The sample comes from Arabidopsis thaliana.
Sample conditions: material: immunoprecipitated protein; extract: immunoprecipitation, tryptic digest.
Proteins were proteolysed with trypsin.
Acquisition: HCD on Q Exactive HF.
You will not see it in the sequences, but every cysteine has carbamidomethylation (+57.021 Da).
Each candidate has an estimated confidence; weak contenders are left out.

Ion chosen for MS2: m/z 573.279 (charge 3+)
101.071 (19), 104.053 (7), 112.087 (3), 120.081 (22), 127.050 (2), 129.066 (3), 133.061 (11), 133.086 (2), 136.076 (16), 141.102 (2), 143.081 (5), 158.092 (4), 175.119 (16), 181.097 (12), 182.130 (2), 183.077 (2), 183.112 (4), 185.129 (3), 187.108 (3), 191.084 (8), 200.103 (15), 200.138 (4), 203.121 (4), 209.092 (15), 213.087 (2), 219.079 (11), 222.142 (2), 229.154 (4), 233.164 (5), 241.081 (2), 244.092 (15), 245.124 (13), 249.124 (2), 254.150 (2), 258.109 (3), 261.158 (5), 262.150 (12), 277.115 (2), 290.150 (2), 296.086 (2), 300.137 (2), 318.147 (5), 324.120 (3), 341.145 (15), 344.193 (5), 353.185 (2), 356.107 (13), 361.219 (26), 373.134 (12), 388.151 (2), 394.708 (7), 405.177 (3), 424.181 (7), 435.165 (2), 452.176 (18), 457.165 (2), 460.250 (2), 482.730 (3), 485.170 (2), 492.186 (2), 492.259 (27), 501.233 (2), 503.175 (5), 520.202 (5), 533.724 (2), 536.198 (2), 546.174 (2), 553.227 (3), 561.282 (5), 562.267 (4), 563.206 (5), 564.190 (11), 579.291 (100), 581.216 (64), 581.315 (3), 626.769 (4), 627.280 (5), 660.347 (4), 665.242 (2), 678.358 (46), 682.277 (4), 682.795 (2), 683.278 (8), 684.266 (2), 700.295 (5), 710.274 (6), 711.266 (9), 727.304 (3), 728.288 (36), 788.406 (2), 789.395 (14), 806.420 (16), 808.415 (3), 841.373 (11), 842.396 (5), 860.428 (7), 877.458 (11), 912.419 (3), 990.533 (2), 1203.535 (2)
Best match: QPDQ[Ammonia-loss]EFLAQVSMVSR (prob. 0.65); Q[Ammonia-loss]PDQEFLAQVSMVSR (prob. 0.05)
Localization is not certain.
Precursor neutral mass: 1716.815 Da
Fragment assignments under the best match: {"y5": 579.29, "b5": 581.22, "y6": 678.36, "b6": 728.29, "y4": 492.26, "y3": 361.22, "Imm-F": 120.08, "a1": 101.07, "b4": 452.18, "y7": 806.42, "y1": 175.12, "b2-NH3": 209.09, "b3": 341.15, "int. AQ": 200.10, "y7-NH3": 789.40, "int. DQ[Ammonia-loss]E": 356.11, "y2-NH3": 245.12, "y2": 262.15, "b5-NH3": 564.19, "b7": 841.37, "int. SM": 219.08, "y8": 877.46, "b6-NH3": 711.27, "int. SM-CO": 191.08, "Imm-M": 104.05, "y8-NH3": 860.43, "a4": 424.18, "y7-H2O 2+": 394.71, "b6-H2O": 710.27, "int. DQ[Ammonia-loss]EF": 503.18, "int. FL-CO": 233.16, "y5-H2O": 561.28, "b5-H2O": 563.21, "int. FL": 261.16, "a6": 700.30, "y3-NH3": 344.19, "int. VSM": 318.15, "y1-NH3": 158.09, "y5-NH3": 562.27, "y6-H2O": 660.35, "int. LA": 185.13, "a5": 553.23, "int. VS": 187.11, "Imm-R-NH3": 112.09, "int. SMVS": 405.18, "b3-NH3": 324.12, "int. Q[Ammonia-loss]EF": 388.15, "int. Q[Ammonia-loss]E": 241.08, "y9": 990.53, "y7-H2O": 788.41, "int. PD": 213.09, "int. Q[Ammonia-loss]EFL": 501.23, "int. VSM-H2O": 300.14, "y5 2+": 290.15}